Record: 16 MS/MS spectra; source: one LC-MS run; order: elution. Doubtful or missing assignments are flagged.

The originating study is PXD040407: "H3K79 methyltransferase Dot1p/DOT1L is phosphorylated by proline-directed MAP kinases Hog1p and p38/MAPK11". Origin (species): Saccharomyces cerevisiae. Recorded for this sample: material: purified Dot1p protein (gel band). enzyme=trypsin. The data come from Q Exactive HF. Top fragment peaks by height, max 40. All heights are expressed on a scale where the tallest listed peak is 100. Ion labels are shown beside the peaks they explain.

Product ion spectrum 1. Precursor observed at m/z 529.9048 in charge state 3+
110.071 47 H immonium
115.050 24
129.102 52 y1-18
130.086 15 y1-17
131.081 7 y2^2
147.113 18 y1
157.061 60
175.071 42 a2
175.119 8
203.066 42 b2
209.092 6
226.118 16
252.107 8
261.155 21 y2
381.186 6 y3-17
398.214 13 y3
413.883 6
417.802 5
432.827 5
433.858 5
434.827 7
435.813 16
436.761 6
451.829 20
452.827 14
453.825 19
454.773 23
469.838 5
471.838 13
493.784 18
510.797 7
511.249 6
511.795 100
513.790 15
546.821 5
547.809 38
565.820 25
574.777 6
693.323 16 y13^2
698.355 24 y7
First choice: SDSDENNKGGSVHNK
Estimated confidence: very likely, 90%
Lower-ranked matches: n/a

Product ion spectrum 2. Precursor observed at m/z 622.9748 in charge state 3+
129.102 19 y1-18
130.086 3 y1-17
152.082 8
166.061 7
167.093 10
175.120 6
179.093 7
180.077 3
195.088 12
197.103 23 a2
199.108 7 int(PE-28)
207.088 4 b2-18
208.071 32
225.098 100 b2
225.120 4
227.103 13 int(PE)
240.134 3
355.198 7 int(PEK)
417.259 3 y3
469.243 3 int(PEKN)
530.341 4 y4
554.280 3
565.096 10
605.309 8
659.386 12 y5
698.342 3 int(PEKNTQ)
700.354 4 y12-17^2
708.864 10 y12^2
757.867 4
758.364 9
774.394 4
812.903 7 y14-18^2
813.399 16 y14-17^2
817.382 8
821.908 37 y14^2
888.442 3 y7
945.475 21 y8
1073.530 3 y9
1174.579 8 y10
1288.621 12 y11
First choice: SHPEKNTQGNDEINRK
Estimated confidence: near certain, 99%
Lower-ranked matches: n/a

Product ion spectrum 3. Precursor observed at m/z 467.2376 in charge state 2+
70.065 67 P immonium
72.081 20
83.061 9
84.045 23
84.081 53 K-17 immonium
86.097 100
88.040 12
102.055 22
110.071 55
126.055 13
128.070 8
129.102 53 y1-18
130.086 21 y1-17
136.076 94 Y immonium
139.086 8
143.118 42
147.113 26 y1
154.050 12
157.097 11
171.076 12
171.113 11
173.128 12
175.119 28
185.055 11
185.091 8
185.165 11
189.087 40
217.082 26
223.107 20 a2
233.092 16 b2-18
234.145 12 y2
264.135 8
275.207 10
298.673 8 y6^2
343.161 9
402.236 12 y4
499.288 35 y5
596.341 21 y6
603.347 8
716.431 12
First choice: YSSPPPASK
Estimated confidence: very likely, 90%
Lower-ranked matches: n/a

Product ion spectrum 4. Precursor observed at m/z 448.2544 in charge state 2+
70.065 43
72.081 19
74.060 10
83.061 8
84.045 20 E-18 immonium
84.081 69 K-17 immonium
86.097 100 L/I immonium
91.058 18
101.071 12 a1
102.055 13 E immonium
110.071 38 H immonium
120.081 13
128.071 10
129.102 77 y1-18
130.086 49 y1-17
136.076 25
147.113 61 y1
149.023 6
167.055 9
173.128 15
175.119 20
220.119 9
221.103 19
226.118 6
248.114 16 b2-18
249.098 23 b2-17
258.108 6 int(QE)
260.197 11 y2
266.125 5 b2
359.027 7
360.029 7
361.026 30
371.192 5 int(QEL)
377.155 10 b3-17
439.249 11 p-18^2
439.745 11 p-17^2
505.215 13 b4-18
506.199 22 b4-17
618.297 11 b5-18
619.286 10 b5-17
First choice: QHQELLK
Estimated confidence: likely, 70%
Lower-ranked matches: n/a

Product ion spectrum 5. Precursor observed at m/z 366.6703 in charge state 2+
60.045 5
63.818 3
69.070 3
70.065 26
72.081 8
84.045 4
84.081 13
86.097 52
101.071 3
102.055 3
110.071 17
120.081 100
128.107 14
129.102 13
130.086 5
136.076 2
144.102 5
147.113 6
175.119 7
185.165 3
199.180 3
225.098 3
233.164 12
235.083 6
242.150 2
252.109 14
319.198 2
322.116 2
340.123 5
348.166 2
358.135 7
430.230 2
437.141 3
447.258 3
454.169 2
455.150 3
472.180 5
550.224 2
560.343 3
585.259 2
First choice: no peptide assigned

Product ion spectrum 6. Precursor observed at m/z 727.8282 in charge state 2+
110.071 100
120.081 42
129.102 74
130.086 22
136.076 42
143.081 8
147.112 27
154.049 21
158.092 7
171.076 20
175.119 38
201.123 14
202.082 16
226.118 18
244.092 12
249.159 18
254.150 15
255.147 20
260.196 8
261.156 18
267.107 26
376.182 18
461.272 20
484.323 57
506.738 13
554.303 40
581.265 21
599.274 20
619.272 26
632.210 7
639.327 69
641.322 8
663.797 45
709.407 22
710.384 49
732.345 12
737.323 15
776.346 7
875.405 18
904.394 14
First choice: unknown

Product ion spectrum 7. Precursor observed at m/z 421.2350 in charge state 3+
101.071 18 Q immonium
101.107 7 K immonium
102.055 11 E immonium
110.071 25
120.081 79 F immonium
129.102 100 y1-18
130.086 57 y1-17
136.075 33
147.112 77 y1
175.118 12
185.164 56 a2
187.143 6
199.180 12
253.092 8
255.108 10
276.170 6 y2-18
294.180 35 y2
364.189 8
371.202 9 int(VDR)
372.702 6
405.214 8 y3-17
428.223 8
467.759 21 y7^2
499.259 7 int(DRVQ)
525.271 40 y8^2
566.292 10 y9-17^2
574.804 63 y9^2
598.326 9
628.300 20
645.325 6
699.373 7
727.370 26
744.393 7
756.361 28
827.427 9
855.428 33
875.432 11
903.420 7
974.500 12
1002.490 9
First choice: IVDRVQEQFK
Estimated confidence: very likely, 95%
Lower-ranked matches: n/a

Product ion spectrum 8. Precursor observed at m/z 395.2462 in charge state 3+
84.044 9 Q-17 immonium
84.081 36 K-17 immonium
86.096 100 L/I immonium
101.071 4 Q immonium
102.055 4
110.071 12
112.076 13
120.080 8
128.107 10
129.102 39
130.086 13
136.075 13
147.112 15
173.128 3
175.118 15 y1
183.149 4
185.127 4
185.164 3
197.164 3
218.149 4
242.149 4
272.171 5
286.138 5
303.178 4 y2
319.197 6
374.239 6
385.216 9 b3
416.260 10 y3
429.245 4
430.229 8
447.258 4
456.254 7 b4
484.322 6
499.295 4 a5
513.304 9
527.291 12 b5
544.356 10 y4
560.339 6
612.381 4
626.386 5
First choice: RIDAAIKIQR
Estimated confidence: very likely, 95%
Lower-ranked matches: n/a

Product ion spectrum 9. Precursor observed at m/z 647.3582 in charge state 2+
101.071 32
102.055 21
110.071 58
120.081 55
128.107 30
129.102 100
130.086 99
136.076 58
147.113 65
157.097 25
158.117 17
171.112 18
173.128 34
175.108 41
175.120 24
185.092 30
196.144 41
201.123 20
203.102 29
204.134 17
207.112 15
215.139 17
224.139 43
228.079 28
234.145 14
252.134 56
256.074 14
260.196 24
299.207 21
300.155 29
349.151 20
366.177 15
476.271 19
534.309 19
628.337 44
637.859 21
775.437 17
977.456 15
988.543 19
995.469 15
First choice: unknown

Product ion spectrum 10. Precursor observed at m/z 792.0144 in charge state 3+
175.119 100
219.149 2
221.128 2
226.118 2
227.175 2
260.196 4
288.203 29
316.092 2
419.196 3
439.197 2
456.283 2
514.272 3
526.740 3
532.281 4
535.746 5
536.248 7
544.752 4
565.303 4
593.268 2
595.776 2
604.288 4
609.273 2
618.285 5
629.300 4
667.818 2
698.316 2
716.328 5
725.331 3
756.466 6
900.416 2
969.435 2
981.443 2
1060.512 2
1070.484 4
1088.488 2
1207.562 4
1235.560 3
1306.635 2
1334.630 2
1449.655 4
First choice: unidentified

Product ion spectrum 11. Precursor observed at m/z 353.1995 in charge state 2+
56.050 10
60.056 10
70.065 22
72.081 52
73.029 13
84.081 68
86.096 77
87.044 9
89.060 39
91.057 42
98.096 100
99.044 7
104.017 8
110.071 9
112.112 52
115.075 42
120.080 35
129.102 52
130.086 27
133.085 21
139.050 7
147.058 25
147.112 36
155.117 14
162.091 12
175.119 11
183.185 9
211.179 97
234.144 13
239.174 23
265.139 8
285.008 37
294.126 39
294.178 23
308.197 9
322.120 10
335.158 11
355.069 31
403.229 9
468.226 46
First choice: no reliable match

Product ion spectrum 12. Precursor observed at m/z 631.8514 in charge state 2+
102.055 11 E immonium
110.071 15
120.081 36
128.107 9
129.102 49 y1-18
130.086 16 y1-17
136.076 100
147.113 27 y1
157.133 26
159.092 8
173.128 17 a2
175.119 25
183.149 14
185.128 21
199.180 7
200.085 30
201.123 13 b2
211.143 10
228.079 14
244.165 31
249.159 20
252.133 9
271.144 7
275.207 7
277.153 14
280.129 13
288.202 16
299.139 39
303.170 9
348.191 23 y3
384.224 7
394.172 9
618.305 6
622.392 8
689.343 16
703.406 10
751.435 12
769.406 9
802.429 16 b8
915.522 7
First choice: SIESISGKISNK
Estimated confidence: toss-up, 55%
Lower-ranked matches: n/a

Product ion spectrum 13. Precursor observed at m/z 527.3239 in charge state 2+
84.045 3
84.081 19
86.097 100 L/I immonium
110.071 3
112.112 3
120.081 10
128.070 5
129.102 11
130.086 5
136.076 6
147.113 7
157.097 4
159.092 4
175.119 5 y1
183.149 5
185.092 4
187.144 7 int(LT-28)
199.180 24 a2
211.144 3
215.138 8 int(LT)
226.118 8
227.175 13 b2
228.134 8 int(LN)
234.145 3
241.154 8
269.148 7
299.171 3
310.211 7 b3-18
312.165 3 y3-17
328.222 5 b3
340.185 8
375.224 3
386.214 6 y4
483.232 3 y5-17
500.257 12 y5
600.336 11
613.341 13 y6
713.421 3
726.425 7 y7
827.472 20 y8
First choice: ILTLLNGPGR
Estimated confidence: near certain, 98%
Lower-ranked matches: n/a

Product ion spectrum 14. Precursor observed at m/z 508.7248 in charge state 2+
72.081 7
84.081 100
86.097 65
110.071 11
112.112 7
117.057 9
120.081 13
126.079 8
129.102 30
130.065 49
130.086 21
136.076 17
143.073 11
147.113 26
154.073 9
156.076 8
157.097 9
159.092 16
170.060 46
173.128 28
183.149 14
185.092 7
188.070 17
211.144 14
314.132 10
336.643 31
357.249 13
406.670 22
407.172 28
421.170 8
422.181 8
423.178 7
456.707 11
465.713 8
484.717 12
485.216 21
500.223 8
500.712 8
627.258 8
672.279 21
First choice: not identified

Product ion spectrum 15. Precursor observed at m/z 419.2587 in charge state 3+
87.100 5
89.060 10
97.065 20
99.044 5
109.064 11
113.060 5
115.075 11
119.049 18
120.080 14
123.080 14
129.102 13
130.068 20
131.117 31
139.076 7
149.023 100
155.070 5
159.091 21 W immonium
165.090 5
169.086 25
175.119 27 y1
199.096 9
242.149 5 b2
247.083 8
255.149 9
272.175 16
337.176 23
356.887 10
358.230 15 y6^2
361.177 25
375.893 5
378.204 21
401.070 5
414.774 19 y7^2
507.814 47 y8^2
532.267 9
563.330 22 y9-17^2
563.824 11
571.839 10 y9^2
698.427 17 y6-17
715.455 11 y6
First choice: LQWLSALIRR
Estimated confidence: very likely, 95%
Lower-ranked matches: n/a

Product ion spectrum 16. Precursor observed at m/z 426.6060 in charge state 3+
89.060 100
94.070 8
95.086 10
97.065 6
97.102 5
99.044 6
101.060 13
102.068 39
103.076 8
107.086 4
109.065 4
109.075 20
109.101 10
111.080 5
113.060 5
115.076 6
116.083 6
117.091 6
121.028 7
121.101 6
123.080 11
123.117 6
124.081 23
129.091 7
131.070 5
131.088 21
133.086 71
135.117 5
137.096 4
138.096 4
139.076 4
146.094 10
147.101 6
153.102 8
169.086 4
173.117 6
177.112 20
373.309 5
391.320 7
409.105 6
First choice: no reliable match